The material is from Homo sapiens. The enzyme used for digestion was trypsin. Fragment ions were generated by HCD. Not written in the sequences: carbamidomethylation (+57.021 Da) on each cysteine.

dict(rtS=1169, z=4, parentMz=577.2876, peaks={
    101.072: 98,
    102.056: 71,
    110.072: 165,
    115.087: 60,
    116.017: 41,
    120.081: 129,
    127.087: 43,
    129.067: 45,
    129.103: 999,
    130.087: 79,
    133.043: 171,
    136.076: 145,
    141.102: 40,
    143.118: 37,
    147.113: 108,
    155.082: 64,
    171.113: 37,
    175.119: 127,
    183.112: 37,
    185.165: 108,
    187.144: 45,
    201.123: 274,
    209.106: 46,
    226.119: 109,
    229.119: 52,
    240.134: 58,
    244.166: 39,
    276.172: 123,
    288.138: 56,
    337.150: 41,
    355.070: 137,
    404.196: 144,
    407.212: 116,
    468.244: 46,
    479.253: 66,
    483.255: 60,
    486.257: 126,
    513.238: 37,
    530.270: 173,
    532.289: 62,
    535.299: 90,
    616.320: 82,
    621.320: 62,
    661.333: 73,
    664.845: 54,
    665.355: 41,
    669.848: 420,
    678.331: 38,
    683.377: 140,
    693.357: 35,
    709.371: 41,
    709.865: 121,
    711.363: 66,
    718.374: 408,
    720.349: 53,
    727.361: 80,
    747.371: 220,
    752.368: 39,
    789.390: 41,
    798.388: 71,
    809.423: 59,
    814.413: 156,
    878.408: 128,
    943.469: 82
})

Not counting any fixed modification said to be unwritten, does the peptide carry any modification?
Nope.

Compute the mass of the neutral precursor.
M = (m/z − 1.00728) × 4 = 2305.121 Da.

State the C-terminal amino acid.
Arginine (R).

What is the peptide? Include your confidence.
{"DLKEPQCPPGDRVGVQPGNSR": "firm, 99%"}

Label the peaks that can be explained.
y_13(2+) = 669.848, y_14(2+) = 718.374, a_2 = 201.123, y_5 = 530.270, immonium C(cam) = 133.043, y_8 = 814.413, a_6 = 683.377, y_1 = 175.119, b_4 = 486.257, y_14-NH3(2+) = 709.865, immonium Q = 101.072, y_10(2+) = 535.299, y_13-NH3(2+) = 661.333, y_15(2+) = 798.388, immonium E = 102.056, b_6 = 711.363, y_14(3+) = 479.253, y_12(2+) = 621.320, KEPQ internal = 483.255, b_2 = 229.119, b_4-H2O = 468.244, y_15-H2O(2+) = 789.390, y_14-H2O(2+) = 709.371, y_5-NH3 = 513.238

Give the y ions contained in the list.
y1, y5, y8, y10, y12, y13, y14 and y15.

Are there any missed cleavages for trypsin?
2 missed, following K3 and R12.

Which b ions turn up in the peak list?
b2, b4 and b6.